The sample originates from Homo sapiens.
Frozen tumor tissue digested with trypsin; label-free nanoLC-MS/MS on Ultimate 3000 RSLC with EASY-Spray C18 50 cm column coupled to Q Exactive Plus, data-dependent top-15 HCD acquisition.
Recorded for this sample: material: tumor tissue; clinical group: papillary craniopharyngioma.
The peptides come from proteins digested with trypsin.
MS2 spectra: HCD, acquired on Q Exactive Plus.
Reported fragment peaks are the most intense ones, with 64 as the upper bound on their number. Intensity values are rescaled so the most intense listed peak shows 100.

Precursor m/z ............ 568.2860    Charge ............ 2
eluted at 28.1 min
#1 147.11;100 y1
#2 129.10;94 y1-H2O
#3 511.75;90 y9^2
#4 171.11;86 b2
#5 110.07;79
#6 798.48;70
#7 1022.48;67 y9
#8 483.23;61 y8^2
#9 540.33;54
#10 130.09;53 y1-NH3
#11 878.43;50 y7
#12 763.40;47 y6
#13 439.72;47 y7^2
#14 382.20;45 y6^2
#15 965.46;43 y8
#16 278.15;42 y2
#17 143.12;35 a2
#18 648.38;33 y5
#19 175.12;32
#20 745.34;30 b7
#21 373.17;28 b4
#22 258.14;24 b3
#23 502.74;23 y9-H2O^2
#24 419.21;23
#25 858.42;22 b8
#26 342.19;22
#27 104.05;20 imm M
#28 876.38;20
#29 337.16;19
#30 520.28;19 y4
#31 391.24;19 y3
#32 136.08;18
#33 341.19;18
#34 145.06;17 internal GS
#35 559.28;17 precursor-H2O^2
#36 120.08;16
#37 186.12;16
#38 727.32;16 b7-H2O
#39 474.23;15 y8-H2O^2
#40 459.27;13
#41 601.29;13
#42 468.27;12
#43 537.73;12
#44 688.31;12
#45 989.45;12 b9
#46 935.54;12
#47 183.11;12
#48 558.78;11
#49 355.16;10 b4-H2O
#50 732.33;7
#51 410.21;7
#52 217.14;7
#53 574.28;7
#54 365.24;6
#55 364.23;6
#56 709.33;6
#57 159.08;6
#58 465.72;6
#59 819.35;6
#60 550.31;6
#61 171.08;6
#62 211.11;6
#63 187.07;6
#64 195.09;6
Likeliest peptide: LGSN[Deamidated]DKEIMK, secure, 99%
PTMs: deamidation on N4 | Formula: C47H82N12O18S | Monoisotopic mass: 1134.5591 Da | Precursor error: -1.4 ppm | Share of listed intensity explained: 67% | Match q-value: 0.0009 | Protein match: Tubulointerstitial nephritis antigen-like (TINAGL1, Q9GZM7)